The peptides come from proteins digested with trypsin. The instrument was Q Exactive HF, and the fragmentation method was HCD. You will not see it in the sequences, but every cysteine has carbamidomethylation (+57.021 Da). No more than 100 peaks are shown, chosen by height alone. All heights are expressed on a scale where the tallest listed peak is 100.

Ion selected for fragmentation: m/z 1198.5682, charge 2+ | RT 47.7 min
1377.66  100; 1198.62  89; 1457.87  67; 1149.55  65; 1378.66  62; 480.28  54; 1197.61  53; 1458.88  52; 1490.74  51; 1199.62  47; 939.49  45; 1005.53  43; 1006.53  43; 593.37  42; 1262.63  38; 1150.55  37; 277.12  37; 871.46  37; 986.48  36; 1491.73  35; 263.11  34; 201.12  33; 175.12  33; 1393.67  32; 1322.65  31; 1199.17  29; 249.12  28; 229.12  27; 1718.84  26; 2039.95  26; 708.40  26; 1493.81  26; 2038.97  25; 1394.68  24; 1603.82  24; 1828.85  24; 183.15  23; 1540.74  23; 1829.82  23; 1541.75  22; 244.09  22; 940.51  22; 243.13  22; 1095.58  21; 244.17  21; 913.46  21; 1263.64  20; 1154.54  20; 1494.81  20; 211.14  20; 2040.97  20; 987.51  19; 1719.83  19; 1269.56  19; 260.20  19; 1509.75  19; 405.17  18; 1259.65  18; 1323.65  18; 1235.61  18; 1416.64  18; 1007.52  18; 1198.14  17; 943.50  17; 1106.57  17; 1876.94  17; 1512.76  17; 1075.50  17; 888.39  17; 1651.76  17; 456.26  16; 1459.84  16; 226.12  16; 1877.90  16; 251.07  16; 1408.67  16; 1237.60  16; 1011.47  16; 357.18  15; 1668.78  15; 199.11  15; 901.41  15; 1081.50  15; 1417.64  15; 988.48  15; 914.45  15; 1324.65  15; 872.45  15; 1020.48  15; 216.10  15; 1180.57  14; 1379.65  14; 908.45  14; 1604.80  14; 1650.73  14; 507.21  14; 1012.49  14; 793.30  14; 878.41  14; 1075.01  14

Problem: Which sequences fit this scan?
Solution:
#1 FEQDGTDLIDIYDYDIGYIK (0.90)

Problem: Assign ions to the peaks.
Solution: y11 (1377.66); y9 (1149.55); y11 iso1 (1378.66); y4 (480.28); y12 (1490.74); y5 (593.37); y10 (1262.63); y9 iso1 (1150.55); b2 (277.12); y7 (871.46); y8 (986.48); y12 iso1 (1491.73); a2 (249.12); y14 (1718.84); y6 (708.40); y13 (1603.82); y10 iso1 (1263.64); y2 (260.20); b3 (405.17); y16 (1876.94); b8-H2O (888.39); int(DIYD) (507.21); b7 (793.30)

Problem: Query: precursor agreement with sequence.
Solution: The computed m/z is 1198.5626; the error is therefore +4.6 ppm.

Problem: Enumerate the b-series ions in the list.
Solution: b2, b3 and b7.

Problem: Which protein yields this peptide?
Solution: PLAT domain-containing protein (PMEA_00012347, A0AAU9WU88, Pocillopora meandrina), residues 60 to 79.